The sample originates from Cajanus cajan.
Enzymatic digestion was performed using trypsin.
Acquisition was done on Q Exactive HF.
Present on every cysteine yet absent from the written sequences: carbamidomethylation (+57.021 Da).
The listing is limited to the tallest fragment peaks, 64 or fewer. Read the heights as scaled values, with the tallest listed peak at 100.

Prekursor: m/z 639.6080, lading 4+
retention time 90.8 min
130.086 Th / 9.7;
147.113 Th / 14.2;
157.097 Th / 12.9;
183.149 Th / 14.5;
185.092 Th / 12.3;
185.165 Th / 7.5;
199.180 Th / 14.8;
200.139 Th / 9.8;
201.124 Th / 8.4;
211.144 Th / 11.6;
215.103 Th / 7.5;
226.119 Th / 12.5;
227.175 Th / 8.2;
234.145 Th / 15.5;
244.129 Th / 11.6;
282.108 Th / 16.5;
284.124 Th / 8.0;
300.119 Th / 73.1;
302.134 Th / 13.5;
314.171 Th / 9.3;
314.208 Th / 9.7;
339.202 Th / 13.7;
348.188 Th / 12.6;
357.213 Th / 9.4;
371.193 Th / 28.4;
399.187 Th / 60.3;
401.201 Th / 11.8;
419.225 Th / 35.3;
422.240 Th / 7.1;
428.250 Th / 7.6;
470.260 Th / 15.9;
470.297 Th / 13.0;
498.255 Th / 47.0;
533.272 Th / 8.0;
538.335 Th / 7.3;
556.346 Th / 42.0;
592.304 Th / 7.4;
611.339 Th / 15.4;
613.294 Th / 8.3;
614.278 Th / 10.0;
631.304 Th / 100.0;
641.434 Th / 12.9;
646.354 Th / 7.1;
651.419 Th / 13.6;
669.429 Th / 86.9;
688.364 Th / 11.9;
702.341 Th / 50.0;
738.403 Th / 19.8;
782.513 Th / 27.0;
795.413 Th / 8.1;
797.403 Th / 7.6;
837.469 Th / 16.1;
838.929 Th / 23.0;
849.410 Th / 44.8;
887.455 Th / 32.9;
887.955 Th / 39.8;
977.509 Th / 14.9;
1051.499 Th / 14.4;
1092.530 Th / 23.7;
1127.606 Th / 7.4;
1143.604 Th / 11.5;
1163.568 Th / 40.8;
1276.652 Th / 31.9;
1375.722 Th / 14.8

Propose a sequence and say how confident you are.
{"AKGVSLLLPSDVVIADKFAPDANSK": 0.99}

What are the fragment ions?
631.30 y6
669.43 b7
300.12 internal PSD
399.19 internal PSDV
702.34 y7
498.26 internal PSDVV
849.41 y8
556.35 b6
1163.57 y11
887.96 y17^2+ isotope
419.23 y4
887.46 y17^2+
1276.65 y12
782.51 b8
1092.53 y10
838.93 y16^2+
282.11 internal PSD-H2O
234.15 y2
611.34 internal PSDVVI
977.51 y9
199.18 internal LL-CO
1375.72 y13
183.15 internal LP-CO
147.11 y1
339.20 b4-NH3
651.42 b7-H2O
302.13 internal SDV
641.43 a7
157.10 internal GV
348.19 y3
185.09 internal PS
688.36 y13^2+
401.20 internal SDVV
244.13 internal DK
211.14 internal LP
614.28 y6-NH3
200.14 b2
314.21 internal SLL
130.09 y1-NH3
357.21 internal GVSL
314.17 internal DVV
201.12 internal SL
613.29 y6-H2O
227.18 internal LL
795.41 y15^2+
284.12 internal APD
428.25 internal IADK
215.10 internal DV
538.34 b6-H2O

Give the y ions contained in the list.
y1, y2, y3, y4, y6, y7, y8, y9, y10, y11, y12, y13, y15, y16 and y17.